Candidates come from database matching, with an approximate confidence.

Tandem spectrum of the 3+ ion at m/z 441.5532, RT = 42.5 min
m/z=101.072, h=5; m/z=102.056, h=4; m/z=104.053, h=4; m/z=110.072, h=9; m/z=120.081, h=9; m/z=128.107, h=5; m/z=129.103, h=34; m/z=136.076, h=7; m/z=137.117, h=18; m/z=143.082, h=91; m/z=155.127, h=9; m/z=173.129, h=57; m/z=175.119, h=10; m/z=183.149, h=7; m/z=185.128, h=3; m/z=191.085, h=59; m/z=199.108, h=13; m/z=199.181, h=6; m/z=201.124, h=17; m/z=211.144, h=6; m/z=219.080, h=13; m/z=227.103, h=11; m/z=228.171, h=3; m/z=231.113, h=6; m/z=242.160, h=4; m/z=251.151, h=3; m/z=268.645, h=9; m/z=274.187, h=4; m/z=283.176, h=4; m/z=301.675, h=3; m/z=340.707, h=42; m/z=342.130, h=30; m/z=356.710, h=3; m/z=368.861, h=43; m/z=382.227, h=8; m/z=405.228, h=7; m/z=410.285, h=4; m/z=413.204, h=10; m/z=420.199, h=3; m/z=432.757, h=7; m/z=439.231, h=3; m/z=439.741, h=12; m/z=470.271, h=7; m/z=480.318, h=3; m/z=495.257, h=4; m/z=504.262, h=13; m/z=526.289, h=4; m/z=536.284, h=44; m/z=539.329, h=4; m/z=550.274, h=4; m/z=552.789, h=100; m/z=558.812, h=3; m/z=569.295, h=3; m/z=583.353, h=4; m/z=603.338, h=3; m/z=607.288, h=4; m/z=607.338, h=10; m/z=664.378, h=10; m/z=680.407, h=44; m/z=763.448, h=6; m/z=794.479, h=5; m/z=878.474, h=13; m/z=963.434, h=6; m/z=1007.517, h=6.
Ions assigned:
175.119	y(1)
439.231	y(3)
536.284	y(4)
268.645	y(4) 2+
664.378	y(5)
763.448	y(6)
382.227	y(6) 2+
878.474	y(7)
439.741	y(7) 2+
1007.517	y(8)
504.262	y(8) 2+
552.789	y(9) 2+
368.861	y(9) 3+
219.080	b(2)
495.257	y(8)-H2O 2+
191.085	a(2)
342.130	internal PED
569.295	internal PEDVK
102.056	immonium E
104.053	immonium M
136.076	immonium Y
Sequences that fit:
#1 SMPEDVKPYTR (confidence 99%)
Chemical formula: C57H91N15O19S; Monoisotopic mass: 1321.6336 Da; Precursor mass error: +3.1 ppm; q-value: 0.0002; Measured neutral mass: 1321.638 Da

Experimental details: Taxon: Drosophila melanogaster. Experimental condition: strain: S2R+; material: cells; silac mix: Hakai knockdown (heavy) vs lacZ control knockdown (light), forward. Protein digestion was performed with trypsin. Precursors were fragmented using HCD; instrument: Q Exactive Plus.